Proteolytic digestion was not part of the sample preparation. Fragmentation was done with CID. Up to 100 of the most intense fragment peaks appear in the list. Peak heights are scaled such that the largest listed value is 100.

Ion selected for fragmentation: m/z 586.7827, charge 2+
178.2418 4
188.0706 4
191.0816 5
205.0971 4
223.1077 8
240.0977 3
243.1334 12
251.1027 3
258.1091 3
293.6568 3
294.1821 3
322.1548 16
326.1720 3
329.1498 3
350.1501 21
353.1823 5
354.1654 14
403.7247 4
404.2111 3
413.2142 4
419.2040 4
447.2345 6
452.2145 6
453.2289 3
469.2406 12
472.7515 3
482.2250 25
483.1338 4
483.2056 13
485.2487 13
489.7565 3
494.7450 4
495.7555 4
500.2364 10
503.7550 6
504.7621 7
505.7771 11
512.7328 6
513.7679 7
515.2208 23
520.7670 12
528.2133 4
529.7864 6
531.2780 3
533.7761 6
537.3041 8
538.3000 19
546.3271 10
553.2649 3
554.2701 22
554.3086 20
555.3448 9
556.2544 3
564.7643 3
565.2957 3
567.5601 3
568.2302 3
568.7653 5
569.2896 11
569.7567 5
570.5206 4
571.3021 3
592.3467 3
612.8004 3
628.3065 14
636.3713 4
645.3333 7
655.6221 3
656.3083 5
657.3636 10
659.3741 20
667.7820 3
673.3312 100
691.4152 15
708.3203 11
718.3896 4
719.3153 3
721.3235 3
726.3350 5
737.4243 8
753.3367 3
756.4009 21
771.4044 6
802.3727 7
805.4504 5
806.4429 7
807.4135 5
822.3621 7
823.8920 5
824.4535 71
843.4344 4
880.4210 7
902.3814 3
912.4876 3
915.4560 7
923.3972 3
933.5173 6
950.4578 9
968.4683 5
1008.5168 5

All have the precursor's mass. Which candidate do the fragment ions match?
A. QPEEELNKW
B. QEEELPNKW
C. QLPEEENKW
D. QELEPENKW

D, i.e. QELEPENKW. Matched b and y ions: 4 for A, 7 for B, 4 for C and 9 for D.

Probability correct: 0.99
What each peak is:
| m/z | ion |
|---|---|
| 205.0971 | y1 |
| 447.2345 | y3 |
| 673.3312 | y5 |
| 802.3727 | y6 |
| 915.4560 | y7 |
| 258.1091 | b2 |
| 500.2364 | b4 |
| 726.3350 | b6 |
| 968.4683 | b8 |
| 656.3083 | y5-NH3 |
| 240.0977 | b2-H2O |
| 353.1823 | b3-H2O |
| 354.1654 | b3-NH3 |
| 482.2250 | b4-H2O |
| 483.2056 | b4-NH3 |
| 708.3203 | b6-H2O |
| 822.3621 | b7-H2O |
| 950.4578 | b8-H2O |
| 469.2406 | PENK internal |
Likely co-fragmented peptide: YWSTVKDKF, charge 2, m/z 587.30; its peaks: y2 294.1821, b2 350.1501, y4 537.3041, y5 636.3713, y6 737.4243, y7 824.4535, b7 880.4210, b8 1008.5168